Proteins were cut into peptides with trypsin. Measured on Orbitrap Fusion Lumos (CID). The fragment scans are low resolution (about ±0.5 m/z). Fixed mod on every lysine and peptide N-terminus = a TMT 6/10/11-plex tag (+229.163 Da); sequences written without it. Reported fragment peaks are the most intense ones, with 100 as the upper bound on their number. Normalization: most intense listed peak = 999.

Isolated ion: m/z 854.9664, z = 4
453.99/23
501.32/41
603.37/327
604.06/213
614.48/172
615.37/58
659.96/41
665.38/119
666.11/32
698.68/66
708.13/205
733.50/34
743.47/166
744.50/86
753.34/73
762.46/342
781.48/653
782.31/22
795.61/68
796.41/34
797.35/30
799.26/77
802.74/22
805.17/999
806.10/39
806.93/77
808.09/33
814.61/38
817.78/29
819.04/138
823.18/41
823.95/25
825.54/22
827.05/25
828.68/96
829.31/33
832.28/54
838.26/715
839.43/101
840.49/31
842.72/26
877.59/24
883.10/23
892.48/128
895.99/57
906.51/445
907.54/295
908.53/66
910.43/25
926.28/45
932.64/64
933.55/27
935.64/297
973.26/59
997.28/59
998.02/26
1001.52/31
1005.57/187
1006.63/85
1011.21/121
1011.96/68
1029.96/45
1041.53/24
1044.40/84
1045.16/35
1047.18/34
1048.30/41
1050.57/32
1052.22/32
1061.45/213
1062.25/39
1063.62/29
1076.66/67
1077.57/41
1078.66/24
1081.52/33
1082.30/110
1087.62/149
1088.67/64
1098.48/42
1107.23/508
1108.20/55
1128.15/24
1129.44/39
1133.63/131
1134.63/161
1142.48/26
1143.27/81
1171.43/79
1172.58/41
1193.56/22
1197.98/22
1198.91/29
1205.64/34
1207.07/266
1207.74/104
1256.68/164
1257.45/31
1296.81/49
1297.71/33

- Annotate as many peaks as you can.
  y4 501.32, b6++ 603.37, y5 614.48, y5 M+1 615.37, b12+++ 665.38, y6 743.47, y6 M+1 744.50, b14+++ 762.46, b15+++ 781.48, b16+++ 805.17, b17+++ 838.26, b18+++ 892.48, y7 906.51, y8 1005.57, y8 M+1 1006.63, b21+++ 1011.21, b13++ 1061.45, y9 1076.66, y9 M+1 1077.57, y10 1133.63, b6 1205.64, b16++ 1207.07

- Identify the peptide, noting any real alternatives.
  TWSEKDLRELFEQYGAVYEINVLR [almost certain]

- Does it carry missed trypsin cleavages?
  The chain stayed uncut after K5 and R8, which makes 2.